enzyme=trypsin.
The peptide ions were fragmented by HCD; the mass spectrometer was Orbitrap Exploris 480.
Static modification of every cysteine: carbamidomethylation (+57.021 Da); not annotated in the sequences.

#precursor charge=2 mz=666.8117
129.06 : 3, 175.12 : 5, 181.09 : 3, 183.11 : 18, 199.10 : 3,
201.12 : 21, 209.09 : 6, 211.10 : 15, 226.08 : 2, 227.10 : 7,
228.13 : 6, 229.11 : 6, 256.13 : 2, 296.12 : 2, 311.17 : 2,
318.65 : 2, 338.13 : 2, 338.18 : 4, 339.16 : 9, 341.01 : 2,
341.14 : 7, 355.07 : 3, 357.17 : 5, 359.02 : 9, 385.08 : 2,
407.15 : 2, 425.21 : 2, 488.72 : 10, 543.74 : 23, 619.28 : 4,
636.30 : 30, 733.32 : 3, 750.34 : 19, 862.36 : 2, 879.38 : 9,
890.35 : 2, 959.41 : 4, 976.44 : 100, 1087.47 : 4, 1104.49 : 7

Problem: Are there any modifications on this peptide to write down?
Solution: None to report.

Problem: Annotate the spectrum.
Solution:
175.12  y1
199.10  internal PE-28
201.12  a2
209.09  internal PE-18
211.10  b2-18
227.10  internal PE
228.13  internal VQ
229.11  b2
318.65  y5(2+)
338.18  y2
339.16  b3-18
341.14  internal PEN
357.17  b3
425.21  y3
488.72  y8(2+)
543.74  y9-18(2+)
619.28  y5-17
636.30  y5
733.32  y6-17
750.34  y6
862.36  y7-17
879.38  y7
959.41  y8-17
976.44  y8
1087.47  y9-17
1104.49  y9

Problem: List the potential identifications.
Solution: EVQPENPNSYR, confident

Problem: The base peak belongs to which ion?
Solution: The ion y8 accounts for m/z 976.44: the last 8 residues (PENPNSYR), charge 1+.

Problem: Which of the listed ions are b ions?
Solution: b2 and b3.

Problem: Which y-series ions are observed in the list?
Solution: y1, y2, y3, y5, y6, y7, y8 and y9.